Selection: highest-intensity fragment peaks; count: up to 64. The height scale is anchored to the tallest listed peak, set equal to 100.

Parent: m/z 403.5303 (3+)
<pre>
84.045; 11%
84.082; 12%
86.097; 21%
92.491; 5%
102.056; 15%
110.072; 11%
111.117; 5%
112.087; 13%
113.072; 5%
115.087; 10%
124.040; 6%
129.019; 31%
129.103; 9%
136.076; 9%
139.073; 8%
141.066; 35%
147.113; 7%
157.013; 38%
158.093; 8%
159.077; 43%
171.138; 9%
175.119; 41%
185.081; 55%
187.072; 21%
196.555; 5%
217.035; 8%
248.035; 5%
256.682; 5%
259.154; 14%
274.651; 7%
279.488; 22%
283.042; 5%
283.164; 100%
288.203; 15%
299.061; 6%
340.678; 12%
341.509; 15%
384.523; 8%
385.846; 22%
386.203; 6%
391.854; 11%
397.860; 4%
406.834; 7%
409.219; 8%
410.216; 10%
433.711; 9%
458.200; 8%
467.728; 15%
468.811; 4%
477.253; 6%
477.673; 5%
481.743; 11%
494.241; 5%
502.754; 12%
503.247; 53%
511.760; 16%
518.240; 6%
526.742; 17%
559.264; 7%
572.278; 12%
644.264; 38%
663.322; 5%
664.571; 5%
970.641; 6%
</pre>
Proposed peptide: GEADRDAYRR
Confidence: 0.90
PTMs: none; Explained intensity: 49%; Backbone bonds with an ion: 5 of 9; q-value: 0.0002; Species: Sparus aurata; Precursor neutral mass: 1207.569 Da; Order not fixed by the main ion series: A3-R5, A7-R9
Assigned peaks: 175.119 [y1], 283.164 [y4^2], 340.678 [y5^2], 511.760 [y8^2], 341.509 [y8^3], 384.523 [y9^3], 187.072 [b2], 644.264 [b6], 158.093 [y1-NH3], 477.253 [y3-NH3], 274.651 [y4-NH3^2], 663.322 [y5-NH3], 410.216 [y6-NH3^2], 467.728 [y7-NH3^2], 502.754 [y8-H2O^2], 503.247 [y8-NH3^2], 159.077 [a2], 397.860 [precursor-NH3^3], 458.200 [int. ADRD], 84.045 [Imm-E-H2O], 102.056 [Imm-E], 112.087 [Imm-R-NH3], 136.076 [Imm-Y]

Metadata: The origin of the sample is Sparus aurata. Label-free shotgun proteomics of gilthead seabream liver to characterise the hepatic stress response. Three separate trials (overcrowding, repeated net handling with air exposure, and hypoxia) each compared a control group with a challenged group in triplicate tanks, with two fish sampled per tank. Recorded for this sample: material: liver; trial: overcrowding; time: 54 days. The peptides result from digestion with trypsin. Instrument for these spectra: Q Exactive.